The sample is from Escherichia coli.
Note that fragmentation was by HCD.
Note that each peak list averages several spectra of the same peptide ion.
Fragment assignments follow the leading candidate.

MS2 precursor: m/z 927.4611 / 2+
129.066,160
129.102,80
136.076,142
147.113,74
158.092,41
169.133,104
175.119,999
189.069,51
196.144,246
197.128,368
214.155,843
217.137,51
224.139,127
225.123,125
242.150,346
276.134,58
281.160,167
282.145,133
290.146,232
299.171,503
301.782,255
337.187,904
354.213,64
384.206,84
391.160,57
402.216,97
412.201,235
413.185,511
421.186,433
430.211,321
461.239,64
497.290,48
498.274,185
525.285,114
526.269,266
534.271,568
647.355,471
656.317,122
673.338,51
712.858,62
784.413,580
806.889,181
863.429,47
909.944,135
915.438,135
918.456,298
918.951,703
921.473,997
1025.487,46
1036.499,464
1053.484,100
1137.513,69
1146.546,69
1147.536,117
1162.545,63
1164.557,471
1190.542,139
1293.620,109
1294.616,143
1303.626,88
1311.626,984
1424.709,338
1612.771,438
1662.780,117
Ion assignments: 175.119 [y1+] | 290.146 [y2+] | 421.186 [y3+] | 534.271 [y4+] | 647.355 [y5+] | 784.413 [y6+] | 921.473 [y7+] | 461.239 [y7++] | 1036.499 [y8+] | 1164.557 [y9+] | 1311.626 [y10+] | 656.317 [y10++] | 1424.709 [y11+] | 712.858 [y11++] | 1612.771 [y13+] | 806.889 [y13++] | 863.429 [y14++] | 242.150 [b2+] | 299.171 [b3+] | 430.211 [b4+] | 158.092 [y1-NH3+] | 1146.546 [y9-H2O+] | 1147.536 [y9-NH3+] | 1293.620 [y10-H2O+] | 224.139 [b2-H2O+] | 225.123 [b2-NH3+] | 281.160 [b3-H2O+] | 282.145 [b3-NH3+] | 412.201 [b4-H2O+] | 413.185 [b4-NH3+] | 525.285 [b5-H2O+] | 526.269 [b5-NH3+] | 673.338 [b6-NH3+] | 915.438 [b8-H2O+] | 1053.484 [b9-NH3+] | 1190.542 [b10-NH3+] | 1303.626 [b11-NH3+] | 1662.780 [b14-NH3+] | 214.155 [a2+] | 402.216 [a4+] | 918.456 [precursor-H2O++] | 918.951 [precursor-NH3++] | 189.069 [internal GM] | 276.134 [internal FQ] | 391.160 [internal FQD] | 1294.616 [y10-H2O+ 13C]
Candidate: QIGMIFQDHHLLMDR
Certainty: 99%
Mods: none | Protein: Cell division ATP-binding protein FtsE (ftsE, P0A9R7) | Position in protein: 80-94 | Stretches of unproven order: none